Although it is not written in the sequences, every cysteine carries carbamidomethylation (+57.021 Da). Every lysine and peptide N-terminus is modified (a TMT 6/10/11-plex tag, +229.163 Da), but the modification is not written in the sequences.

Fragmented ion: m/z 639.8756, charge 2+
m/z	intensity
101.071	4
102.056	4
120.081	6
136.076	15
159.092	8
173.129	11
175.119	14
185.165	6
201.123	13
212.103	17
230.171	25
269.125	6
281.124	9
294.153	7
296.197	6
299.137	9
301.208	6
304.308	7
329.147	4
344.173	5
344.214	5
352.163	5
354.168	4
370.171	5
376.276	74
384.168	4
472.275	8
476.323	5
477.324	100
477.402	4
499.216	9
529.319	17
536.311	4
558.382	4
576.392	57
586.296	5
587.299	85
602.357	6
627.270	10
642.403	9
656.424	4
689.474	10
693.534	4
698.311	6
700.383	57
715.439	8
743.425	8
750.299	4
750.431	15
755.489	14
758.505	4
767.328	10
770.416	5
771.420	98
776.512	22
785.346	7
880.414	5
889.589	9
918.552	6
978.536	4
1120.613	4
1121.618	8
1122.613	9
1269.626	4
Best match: AIDLLYWR (prob. 90%)
Modifications: only the fixed ones
Precursor error: +2.5 ppm
Intensity explained: 15%
Bonds covered: 6 of 7
From protein: Reticulon-1 (Rtn1, Q64548)
Protein positions: 590-597
Organism: Rattus norvegicus
Neutral mass: 1277.737 Da
Order taken from the database: I2-D3
Explained peaks: 230.171 [whole tag]; 529.319 [b3]; 750.431 [y5]; 136.076 [imm(Y)]; 755.489 [b5]; 175.119 [y1]; 642.403 [b4]; 159.092 [imm(W)]; 301.208 [b1]; 918.552 [b6]; 344.173 [y2-17]; 978.536 [y7]

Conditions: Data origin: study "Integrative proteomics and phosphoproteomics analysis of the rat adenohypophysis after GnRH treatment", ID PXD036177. Origin (species): Rattus norvegicus. Sample details: material: adenohypophysis; multiplexed conditions: negative control and GnRH (gonadorelin) treated. The sample was digested using trypsin. Which instrument and fragmentation? Q Exactive HF and HCD.